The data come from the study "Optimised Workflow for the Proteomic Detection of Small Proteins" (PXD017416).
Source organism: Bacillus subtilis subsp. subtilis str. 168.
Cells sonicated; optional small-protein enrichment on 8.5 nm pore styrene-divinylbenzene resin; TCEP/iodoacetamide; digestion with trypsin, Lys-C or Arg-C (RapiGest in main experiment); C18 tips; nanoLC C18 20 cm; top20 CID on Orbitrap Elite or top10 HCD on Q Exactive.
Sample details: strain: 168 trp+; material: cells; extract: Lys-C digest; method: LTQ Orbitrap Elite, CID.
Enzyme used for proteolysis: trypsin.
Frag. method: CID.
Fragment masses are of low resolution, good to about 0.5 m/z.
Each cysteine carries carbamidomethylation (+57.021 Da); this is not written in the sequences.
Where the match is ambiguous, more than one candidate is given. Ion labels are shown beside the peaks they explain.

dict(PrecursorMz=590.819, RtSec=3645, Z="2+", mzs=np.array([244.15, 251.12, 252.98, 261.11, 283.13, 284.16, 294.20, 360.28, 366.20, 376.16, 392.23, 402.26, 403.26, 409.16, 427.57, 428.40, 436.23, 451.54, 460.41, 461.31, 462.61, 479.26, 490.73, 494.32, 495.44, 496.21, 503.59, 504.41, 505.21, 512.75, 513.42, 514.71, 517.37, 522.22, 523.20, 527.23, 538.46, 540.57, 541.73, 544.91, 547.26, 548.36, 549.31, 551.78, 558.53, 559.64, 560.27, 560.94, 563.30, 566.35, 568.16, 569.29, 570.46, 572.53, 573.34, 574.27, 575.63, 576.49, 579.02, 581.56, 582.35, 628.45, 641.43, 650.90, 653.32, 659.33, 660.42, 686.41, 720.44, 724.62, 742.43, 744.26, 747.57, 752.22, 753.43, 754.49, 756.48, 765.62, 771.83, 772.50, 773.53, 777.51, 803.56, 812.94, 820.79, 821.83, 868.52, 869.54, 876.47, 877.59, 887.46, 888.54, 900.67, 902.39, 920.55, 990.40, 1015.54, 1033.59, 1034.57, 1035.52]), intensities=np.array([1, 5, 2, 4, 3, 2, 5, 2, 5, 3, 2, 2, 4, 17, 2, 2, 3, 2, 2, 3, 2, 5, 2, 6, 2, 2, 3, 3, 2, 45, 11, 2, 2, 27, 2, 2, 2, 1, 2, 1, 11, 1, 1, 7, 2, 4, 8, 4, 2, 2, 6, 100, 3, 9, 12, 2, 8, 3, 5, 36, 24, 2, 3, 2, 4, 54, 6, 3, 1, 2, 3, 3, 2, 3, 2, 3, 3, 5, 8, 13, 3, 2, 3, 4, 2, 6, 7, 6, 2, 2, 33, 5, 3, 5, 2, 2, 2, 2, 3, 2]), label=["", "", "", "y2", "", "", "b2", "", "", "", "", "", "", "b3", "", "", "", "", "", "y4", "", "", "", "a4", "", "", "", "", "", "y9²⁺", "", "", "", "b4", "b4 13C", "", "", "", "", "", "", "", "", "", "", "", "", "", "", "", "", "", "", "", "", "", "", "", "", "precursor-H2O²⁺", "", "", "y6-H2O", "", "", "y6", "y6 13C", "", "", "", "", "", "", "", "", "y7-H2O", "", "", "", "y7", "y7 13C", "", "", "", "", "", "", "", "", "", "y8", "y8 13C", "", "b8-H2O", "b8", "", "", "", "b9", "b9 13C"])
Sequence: [+43.0058]-LHDIPTTVNK (highly likely, 90%)
Calculated monoisotopic mass: 1179.6248 Da | Bonds covered: 7 of 9 | Protein match: Orotidine 5'-phosphate decarboxylase (pyrF, P25971) | Organism: Bacillus subtilis